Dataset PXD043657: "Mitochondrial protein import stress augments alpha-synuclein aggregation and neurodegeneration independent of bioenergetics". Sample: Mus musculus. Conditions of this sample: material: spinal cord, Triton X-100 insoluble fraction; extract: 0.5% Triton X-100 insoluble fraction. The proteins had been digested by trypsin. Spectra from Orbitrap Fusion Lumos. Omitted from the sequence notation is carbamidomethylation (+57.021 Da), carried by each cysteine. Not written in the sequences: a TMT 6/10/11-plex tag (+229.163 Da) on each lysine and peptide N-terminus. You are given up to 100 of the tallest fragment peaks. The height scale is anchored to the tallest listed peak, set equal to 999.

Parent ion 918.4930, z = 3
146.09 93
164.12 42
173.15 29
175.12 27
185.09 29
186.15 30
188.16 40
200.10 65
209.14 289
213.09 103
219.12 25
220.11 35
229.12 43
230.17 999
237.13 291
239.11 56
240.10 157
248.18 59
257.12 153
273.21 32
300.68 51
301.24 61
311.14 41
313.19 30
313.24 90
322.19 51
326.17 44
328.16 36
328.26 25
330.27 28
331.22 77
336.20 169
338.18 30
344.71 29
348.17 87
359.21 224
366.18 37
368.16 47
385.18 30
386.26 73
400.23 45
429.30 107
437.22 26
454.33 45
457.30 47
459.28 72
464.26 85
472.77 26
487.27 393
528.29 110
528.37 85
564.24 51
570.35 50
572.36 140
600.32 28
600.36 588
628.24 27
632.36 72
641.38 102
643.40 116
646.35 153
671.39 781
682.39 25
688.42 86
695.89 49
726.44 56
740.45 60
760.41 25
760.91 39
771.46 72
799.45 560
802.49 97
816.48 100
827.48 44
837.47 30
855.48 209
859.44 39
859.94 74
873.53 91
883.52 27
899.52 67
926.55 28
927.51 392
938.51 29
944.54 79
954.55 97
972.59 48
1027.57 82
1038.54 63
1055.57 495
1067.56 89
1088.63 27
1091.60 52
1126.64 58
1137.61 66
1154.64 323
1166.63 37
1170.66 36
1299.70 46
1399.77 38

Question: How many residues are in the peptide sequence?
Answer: Peptide length = 20 residues.

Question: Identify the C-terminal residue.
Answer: Threonine, T.

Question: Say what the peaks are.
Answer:
y5	802.49
y6 +A	873.53
y7 +V	972.59
b1 +E	359.21
b2 +Q	487.27
b3 +L	600.36
b4 +A	671.39
b5 +Q	799.45
b6 +Q	927.51
b7 +Q	1055.57
b8 +V	1154.64
b9++ +H	646.35
b10++ +V	695.89
b11++ +E	760.41
y9-CH4SO	1170.66
y10-CH4SO	1299.70
b7-NH3	1038.54
b8-NH3	1137.61
a1	331.22
a2	459.28
a3	572.36
a4	643.40
a5	771.46
a6	899.52
a7	1027.57
a8	1126.64
int(PD-CO)	185.09
int(AQ)	200.10
int(VH-CO)	209.14
int(PD)	213.09
int(VE)	229.12
int(VH)	237.13
int(QQ)	257.12
int(QLA)	313.19
int(PDL)	326.17
int(AQQ)	328.16
int(VHV)	336.20
int(HVE-H2O)	348.17
int(HVE)	366.18
int(QQQ)	385.18
int(AK)	429.30
int(QVHV)	464.26
int(VAK)	528.37
int(KPD)	570.35
int(AKPD)	641.38
intact tag	230.17
b11++ 13C	760.91

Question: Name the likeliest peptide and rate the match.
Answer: EQLAQQQVHVEM(ox)DVAKPDLT (0.99)

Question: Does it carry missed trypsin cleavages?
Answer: Missed cleavages: none.

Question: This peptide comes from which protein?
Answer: Glial fibrillary acidic protein (Gfap, P03995), residues 210 to 229.

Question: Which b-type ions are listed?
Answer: b1, b2, b3, b4, b5, b6, b7, b8, b9, b10 and b11.

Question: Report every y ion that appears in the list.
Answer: y5, y6 and y7.